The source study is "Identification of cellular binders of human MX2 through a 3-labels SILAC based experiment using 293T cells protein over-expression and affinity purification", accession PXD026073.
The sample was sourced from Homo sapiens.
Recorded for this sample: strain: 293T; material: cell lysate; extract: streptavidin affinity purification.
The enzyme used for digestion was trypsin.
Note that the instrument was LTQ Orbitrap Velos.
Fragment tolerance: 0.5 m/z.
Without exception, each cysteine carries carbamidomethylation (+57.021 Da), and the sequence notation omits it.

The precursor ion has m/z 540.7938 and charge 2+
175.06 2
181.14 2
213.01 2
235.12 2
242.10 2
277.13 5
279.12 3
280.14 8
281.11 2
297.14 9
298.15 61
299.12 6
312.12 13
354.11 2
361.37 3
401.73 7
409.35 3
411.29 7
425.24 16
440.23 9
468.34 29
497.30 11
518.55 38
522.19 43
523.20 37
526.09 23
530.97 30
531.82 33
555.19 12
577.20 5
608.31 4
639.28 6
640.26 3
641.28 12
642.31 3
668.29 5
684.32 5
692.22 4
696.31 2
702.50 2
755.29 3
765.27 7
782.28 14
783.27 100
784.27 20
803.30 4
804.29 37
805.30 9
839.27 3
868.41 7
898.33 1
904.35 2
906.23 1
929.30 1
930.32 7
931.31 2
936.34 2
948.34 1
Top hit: SGK[Label:2H(4)]YDLDFK[Label:2H(4)]
Probability: 99%
Molecular formula: C49H65[2H]8N11O16 | Calculated monoisotopic mass: 1079.5739 Da | Mass error: -0.8 ppm | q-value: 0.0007 | Protein: Alpha-enolase (ENO1, P06733) | Residues: 254-262 | Precursor neutral mass: 1079.573 Da
Annotated peaks:
mz,ion
298.15,y2
526.09,y4
641.28,y5
804.29,y6
936.34,y7
497.30,y8++
277.13,b3
440.23,b4
555.19,b5
668.29,b6
783.27,b7
930.32,b8
280.14,y2-H2O
312.12,y5-H2O++
765.27,b7-H2O
755.29,a7
531.82,p-H2O++
642.31,y5 M+1
784.27,b7 M+1
805.30,y6 M+1
931.31,b8 M+1